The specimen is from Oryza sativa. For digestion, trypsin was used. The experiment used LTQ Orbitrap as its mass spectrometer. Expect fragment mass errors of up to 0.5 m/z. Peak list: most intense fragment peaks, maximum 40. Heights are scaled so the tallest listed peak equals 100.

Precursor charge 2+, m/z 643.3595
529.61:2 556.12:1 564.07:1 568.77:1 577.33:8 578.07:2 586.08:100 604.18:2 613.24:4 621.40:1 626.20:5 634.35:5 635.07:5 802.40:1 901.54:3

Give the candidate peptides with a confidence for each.
DLRVHFKNTR
Confidence in the match: very strong

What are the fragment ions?
m/z 901.54: y7
m/z 586.08: y9(2+)
m/z 621.40: b5
m/z 604.18: b5-17
m/z 634.35: precursor-18(2+)

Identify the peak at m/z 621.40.
The identity of the m/z 621.40 peak is b5: the first 5 residues (DLRVH), charge 1+.

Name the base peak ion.
What appears at m/z 586.08 is y9(2+), namely the last 9 residues (LRVHFKNTR), charge 2+.